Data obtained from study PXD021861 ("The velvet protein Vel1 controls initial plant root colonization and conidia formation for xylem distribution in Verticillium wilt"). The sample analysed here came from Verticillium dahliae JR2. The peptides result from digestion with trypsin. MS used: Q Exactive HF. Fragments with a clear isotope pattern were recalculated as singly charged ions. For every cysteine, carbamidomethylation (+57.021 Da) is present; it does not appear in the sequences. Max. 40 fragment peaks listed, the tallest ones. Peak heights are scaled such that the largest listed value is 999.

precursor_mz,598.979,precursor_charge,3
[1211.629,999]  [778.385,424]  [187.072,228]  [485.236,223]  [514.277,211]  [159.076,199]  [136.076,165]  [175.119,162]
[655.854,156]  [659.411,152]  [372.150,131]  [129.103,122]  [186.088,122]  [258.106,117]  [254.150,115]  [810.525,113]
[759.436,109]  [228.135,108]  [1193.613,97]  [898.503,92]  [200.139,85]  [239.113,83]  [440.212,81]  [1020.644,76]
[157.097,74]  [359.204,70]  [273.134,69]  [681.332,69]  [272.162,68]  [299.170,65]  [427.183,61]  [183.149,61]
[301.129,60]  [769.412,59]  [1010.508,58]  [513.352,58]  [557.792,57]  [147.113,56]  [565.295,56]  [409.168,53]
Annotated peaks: 175.119 (y1), 359.204 (y3), 514.277 (y9^2+), 557.792 (y10^2+), 1211.629 (y11), 655.854 (y12^2+), 769.412 (y14^2+), 187.072 (b2), 258.106 (b3), 372.150 (b4), 485.236 (b5), 1193.613 (y11-18), 159.076 (a2), 186.088 (internal AN), 200.139 (internal NL-28), 228.135 (internal NL), 299.170 (internal ANL), 440.212 (internal PSPGT)
Match: DAANLVPSPGTAWRPSR
Assignment confidence: 99%
Elemental formula: C78H123N25O24; Calculated monoisotopic mass: 1793.9173 Da; Matched intensity: 59%; Bonds covered: 9 of 16; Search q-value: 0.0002; Measured neutral mass: 1793.915 Da; Residues whose order the peaks leave open: D1-A2, P9-R14, P15-S16